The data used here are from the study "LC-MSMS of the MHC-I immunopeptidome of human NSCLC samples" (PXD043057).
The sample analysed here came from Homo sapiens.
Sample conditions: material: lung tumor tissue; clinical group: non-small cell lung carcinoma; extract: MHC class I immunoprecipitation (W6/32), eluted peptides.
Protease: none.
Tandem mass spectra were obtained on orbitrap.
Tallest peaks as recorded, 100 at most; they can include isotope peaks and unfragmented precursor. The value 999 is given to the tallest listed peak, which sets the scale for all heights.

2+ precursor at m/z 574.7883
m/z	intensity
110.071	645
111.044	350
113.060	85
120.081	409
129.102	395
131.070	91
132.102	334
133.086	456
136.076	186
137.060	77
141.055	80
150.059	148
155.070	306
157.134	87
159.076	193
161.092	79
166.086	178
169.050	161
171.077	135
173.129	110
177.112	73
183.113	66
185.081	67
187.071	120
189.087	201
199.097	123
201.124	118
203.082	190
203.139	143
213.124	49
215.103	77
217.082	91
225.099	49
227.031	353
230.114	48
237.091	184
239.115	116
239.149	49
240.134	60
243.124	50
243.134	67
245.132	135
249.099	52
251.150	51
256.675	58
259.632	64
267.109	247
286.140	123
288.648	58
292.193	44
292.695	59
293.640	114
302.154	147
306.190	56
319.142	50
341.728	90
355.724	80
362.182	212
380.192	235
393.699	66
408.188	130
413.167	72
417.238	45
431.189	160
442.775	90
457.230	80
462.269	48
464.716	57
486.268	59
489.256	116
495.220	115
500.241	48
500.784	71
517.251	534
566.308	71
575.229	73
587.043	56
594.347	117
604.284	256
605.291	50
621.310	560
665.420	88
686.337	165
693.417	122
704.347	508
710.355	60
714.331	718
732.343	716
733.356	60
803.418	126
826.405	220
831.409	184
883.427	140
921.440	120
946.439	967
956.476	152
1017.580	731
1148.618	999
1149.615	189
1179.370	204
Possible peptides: {"HEIHSQVDAI": "confident, 99%"}
Mods: none | Chemical formula: C49H77N15O17 | Error: -0.1 ppm | Matched intensity: 36% | Cleavages seen: 8 of 9 | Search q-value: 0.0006 | Order taken from the database: H1-E2
Identified fragments:
- 110.071: immonium H
- 132.102: y1
- 203.139: y2
- 239.115: a2
- 249.099: b2-H2O
- 267.109: b2
- 286.140: int. VDA
- 293.640: b5-H2O^2
- 362.182: b3-H2O
- 380.192: b3
- 417.238: y4
- 464.716: b8-H2O^2
- 489.256: a4
- 500.241: b9-H2O^2
- 517.251: b4
- 604.284: b5
- 605.291: b5 13C
- 704.347: a6
- 714.331: b6-H2O
- 732.343: b6
- 803.418: a7
- 831.409: b7
- 946.439: b8